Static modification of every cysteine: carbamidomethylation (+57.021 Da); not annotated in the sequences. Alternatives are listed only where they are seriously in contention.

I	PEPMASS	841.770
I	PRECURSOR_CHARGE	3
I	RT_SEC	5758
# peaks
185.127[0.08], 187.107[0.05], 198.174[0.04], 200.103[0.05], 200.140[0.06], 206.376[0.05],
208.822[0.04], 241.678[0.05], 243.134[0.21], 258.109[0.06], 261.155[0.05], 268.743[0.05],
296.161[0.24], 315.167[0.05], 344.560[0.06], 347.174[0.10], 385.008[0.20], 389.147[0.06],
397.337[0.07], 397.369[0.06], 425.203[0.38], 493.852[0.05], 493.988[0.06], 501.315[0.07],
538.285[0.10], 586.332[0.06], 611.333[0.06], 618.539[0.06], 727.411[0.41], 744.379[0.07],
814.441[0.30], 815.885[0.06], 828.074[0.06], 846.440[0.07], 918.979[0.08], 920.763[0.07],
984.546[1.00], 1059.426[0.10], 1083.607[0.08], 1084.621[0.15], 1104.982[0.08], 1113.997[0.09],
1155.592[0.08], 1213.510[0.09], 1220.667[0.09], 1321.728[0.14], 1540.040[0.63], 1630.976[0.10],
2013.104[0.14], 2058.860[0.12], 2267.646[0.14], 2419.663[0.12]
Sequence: (pyro)-QALELMEQYLTHVGLSPEVLNR
Posterior probability: 0.90
Chemical formula: C112H179N29O35S
Theoretical neutral mass: 2522.2839 Da
Explained intensity: 50%
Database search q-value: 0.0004
Order taken from the database: Q1-L3, M6-L10, G14-L15, P17-E18, V19-R22
Annotated peaks: 185.127 -> internal AL, 243.134 -> internal LE, 258.109 -> internal EQ, 296.161 -> b3, 389.147 -> internal MEQ, 425.203 -> b4, 501.315 -> y4, 538.285 -> b5, 727.411 -> y6, 814.441 -> y7, 846.440 -> b15-H2O^2, 918.979 -> y16-H2O^2, 984.546 -> y9, 1083.607 -> y10, 1220.667 -> y11, 1321.728 -> y12

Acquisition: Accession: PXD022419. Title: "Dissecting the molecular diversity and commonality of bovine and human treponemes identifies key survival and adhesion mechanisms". Experimental condition: organism: Treponema phagedenis; material: cell pellet. The digesting enzyme was trypsin. Instrument | Q Exactive.